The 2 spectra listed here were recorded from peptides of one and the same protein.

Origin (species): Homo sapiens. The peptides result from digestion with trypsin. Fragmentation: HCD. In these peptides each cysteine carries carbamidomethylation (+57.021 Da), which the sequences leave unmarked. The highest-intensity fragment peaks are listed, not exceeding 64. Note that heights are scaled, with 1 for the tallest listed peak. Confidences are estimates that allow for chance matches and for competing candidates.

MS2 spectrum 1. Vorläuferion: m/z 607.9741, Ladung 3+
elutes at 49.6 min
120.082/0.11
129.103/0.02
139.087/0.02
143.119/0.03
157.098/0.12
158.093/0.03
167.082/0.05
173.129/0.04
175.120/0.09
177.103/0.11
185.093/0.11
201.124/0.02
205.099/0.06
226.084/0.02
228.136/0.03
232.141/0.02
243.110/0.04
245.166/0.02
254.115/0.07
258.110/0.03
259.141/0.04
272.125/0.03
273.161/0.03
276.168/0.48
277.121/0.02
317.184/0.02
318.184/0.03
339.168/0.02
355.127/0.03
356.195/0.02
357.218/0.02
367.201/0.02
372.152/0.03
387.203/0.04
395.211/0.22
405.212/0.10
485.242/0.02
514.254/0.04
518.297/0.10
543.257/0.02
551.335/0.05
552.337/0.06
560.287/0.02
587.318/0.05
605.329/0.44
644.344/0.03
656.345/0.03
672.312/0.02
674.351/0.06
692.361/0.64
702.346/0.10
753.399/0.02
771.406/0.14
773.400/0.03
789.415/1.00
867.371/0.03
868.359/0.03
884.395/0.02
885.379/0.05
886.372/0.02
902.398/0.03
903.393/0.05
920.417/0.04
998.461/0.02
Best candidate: GFLNQESSGIPSSLETR
Conf.: 99%
Fragment assignments: immonium F (120.082) | internal PS-28 (157.098) | y1-17 (158.093) | internal PS-18 (167.082) | internal SL-28 (173.129) | y1 (175.120) | a2 (177.103) | internal PS (185.093) | internal SL (201.124) | b2 (205.099) | internal LN (228.136) | internal NQ (243.110) | internal PSS-18 (254.115) | internal QE (258.110) | y2-17 (259.141) | internal PSS (272.125) | y2 (276.168) | b3 (318.184) | internal LNQ (356.195) | internal NQE (372.152) | y3-18 (387.203) | y7^2 (395.211) | y3 (405.212) | internal LNQE (485.242) | internal PSSLE (514.254) | y4 (518.297) | b5-17 (543.257) | b5 (560.287) | y5-18 (587.318) | y5 (605.329) | y6-18 (674.351) | y6 (692.361) | y7-18 (771.406) | y7 (789.415) | b9-18 (902.398) | b9-17 (903.393) | b9 (920.417)

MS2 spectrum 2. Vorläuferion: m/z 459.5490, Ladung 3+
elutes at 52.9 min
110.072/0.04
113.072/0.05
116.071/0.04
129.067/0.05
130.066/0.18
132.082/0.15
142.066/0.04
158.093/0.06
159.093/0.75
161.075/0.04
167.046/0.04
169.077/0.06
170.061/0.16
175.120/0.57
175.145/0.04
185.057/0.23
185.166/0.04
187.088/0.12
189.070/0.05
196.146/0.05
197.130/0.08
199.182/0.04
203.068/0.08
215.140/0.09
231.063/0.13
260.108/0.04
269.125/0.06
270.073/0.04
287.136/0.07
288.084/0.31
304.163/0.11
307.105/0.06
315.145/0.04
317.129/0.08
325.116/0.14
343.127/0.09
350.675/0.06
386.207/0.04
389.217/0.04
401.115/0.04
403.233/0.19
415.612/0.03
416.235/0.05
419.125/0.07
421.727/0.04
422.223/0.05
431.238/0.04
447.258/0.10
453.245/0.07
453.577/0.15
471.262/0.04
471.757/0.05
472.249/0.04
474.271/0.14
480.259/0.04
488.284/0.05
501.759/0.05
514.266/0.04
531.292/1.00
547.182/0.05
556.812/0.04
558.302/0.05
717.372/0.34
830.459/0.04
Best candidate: DDGMQIWGAVER
Conf.: 99%
Fragment assignments: internal GA (129.067) | y1-17 (158.093) | immonium W (159.093) | internal GM-28 (161.075) | y1 (175.120) | internal GM (189.070) | a2 (203.068) | b2 (231.063) | internal MQ (260.108) | b3-18 (270.073) | y2-17 (287.136) | b3 (288.084) | y2 (304.163) | internal WGA (315.145) | internal GMQ (317.129) | y6-17^2 (350.675) | y3-17 (386.207) | b4-18 (401.115) | y3 (403.233) | b4 (419.125) | y4 (474.271) | y5-17 (514.266) | y5 (531.292) | b5 (547.182) | y6 (717.372) | y7 (830.459)

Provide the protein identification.
Polyunsaturated fatty acid lipoxygenase ALOX15B (ALOX15B, O15296).

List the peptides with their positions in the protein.
DDGMQIWGAVER (475-486), GFLNQESSGIPSSLETR (519-535).

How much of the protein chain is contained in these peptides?
Coverage 4% (29/676 residues).